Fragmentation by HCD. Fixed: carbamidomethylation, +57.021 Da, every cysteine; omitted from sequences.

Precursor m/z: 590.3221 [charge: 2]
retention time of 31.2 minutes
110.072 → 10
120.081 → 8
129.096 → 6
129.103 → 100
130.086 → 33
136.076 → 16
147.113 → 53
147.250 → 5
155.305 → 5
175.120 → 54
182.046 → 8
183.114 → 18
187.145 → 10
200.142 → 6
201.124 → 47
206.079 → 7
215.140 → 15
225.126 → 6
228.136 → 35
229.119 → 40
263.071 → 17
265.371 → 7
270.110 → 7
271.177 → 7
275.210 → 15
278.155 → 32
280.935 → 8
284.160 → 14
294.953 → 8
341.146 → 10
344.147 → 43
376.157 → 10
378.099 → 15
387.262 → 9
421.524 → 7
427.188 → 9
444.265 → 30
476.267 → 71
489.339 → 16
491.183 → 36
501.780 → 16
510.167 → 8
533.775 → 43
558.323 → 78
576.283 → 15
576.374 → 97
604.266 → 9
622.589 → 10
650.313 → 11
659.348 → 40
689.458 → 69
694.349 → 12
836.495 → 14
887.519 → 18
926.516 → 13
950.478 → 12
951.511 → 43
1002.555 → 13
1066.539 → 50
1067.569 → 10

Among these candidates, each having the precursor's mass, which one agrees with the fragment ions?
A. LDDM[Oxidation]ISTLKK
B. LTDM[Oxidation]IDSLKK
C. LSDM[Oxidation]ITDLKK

A. Compare the matched b and y ions: 14 for A, 5 for B and 5 for C.

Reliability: 0.99
Fragment ions: y(1)-H2O = 129.103; y(1)-NH3 = 130.086; y(1) = 147.113; internal TL-CO = 187.145; a(2) = 201.124; internal TL = 215.140; b(2) = 229.119; internal DM[Oxidation] = 263.071; y(2) = 275.210; b(3) = 344.147; internal DM[Oxidation]I = 376.157; internal DDM[Oxidation] = 378.099; y(8)-CH4SO++ = 444.265; y(8)++ = 476.267; y(4) = 489.339; b(4) = 491.183; y(9)-CH4SO++ = 501.780; y(9)++ = 533.775; prec-CH4SO++ = 558.323; y(5) = 576.374; b(5) = 604.266; y(6) = 689.458; y(7) = 836.495; y(8)-CH4SO = 887.519; y(8) = 951.511; y(9)-CH4SO = 1002.555; y(9) = 1066.539